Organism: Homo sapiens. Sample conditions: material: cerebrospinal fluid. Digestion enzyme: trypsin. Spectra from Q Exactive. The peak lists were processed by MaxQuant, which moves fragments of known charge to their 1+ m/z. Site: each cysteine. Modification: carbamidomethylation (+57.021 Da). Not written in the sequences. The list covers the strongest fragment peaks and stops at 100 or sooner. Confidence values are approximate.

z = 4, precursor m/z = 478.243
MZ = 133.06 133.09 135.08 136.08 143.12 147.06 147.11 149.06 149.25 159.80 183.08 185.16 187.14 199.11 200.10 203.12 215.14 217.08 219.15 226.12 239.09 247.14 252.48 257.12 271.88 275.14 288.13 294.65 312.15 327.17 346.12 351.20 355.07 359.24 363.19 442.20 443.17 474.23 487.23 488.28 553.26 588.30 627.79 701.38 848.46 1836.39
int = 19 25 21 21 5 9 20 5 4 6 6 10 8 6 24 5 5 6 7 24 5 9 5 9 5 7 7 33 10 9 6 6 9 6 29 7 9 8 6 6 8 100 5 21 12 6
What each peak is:
147.11,y1+
363.19,y3+
588.30,y5+
294.65,y5++
701.38,y6+
351.20,y6++
848.46,y7+
200.10,b2+
257.12,b3+
183.08,b2-NH3+
487.23,b5-H2O+
187.14,internal TI-CO
215.14,internal TI
217.08,internal DT
219.15,internal VF-CO
226.12,internal PQ
247.14,internal VF
327.17,internal PQT
346.12,internal TED
442.20,internal PQTD
First choice: AQGFTEDTIVFLPQTDK (strong, 90%)
Modified residues: none
Share of listed intensity explained: 60%
Bonds covered: 7 of 16
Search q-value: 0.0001
Order not shown by the fragments: A1-Q2, F4-V10, P13-Q14, T15-D16